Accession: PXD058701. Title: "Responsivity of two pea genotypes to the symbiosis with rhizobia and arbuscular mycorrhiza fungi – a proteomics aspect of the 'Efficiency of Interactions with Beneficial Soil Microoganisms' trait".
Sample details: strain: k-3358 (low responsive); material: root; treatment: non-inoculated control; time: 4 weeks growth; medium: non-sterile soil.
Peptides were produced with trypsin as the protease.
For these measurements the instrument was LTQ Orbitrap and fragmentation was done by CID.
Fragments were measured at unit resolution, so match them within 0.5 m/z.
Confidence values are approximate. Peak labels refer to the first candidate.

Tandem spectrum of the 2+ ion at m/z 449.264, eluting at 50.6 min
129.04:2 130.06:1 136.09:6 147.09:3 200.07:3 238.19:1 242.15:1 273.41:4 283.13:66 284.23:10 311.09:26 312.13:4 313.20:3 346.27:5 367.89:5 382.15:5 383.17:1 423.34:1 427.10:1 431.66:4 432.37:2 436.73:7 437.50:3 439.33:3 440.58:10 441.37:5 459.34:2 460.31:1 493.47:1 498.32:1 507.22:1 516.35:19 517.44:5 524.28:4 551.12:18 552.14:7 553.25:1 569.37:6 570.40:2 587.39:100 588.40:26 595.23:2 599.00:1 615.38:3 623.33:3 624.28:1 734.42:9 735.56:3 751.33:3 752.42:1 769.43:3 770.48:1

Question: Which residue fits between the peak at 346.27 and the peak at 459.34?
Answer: The distance between the peaks is 113.07, which fits the residue mass of leucine or isoleucine (L/I), 113.08.

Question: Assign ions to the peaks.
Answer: 147.09 = y1; 346.27 = y3; 459.34 = y4; 516.35 = y5; 587.39 = y6; 734.42 = y7; 311.09 = b2; 382.15 = b3; 439.33 = b4; 623.33 = b6; 751.33 = b7; 569.37 = y6-H2O; 283.13 = a2; 524.28 = a5; 440.58 = prec-H2O++; 383.17 = b3 M+1; 517.44 = y5 M+1; 588.40 = y6 M+1; 624.28 = b6 M+1; 735.56 = y7 M+1; 752.42 = b7 M+1

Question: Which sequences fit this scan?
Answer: YFAGIAKK (99%)